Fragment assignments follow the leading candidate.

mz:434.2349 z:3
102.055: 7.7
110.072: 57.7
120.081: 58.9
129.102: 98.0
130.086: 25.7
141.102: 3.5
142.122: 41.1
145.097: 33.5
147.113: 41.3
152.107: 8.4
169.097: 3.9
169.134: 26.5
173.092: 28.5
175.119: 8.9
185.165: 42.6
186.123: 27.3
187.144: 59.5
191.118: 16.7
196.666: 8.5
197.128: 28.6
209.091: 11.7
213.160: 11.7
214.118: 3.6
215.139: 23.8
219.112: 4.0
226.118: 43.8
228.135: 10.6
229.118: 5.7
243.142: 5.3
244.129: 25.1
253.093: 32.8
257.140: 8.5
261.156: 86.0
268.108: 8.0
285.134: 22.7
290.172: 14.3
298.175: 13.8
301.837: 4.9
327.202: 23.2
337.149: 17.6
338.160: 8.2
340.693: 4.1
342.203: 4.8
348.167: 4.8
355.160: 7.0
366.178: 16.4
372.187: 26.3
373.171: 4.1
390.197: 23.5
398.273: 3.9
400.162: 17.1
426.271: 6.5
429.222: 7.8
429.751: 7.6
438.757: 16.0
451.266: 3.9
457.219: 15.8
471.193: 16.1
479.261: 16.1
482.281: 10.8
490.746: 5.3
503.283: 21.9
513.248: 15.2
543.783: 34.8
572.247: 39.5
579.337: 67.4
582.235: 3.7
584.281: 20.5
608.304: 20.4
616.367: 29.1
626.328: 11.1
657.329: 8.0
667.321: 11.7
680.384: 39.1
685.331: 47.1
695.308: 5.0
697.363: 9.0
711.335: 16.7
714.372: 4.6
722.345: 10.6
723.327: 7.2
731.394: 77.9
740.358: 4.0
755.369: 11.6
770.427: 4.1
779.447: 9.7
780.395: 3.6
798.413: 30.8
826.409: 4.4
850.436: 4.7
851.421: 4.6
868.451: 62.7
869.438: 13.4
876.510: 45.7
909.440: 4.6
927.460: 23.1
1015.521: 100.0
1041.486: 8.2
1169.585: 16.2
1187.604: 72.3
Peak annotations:
y1 +K	147.11
y2 +N	261.16
y3 +E	390.20
y4 +I	503.28
y5 +L	616.37
y6 +D	731.39
y7 +H	868.45
y8 +F	1015.52
y9^2 +A	543.78
y10 +T	1187.60
b2 +IT	215.14
b6	685.33
b7 +L	798.41
y1-H2O	129.10
y1-NH3	130.09
y2-NH3	244.13
y3-H2O	372.19
y3-NH3	373.17
y4-H2O^2	243.14
y6-NH3	714.37
y7-H2O	850.44
y7-NH3	851.42
y10-H2O	1169.59
b2-H2O	197.13
b6-H2O	667.32
a2	187.14
internal TA-CO	145.10
internal TA	173.09
internal AF-CO	191.12
internal AF	219.11
internal DL	229.12
internal HD	253.09
internal FH-CO	257.14
internal FH	285.13
internal DLI	342.20
internal HDL	366.18
internal FHD	400.16
internal TAFH	457.22
internal HDLI	479.26
internal FHDL	513.25
imm E	102.06
imm H	110.07
imm F	120.08
Suggested sequence: ITAFHDLIENK
Posterior probability: 99%
PTMs: none
Elemental formula: C59H93N15O18
Monoisotopic mass: 1299.6823 Da
Error: +0.4 ppm
Cleavages seen: 10 of 10
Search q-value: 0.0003
Specificity: one end was not made by the enzyme
Order taken from the database: none

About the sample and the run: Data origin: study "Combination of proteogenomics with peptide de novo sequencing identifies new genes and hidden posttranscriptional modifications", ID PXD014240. Species of origin: Sordaria macrospora. Digestion of the proteins employed trypsin.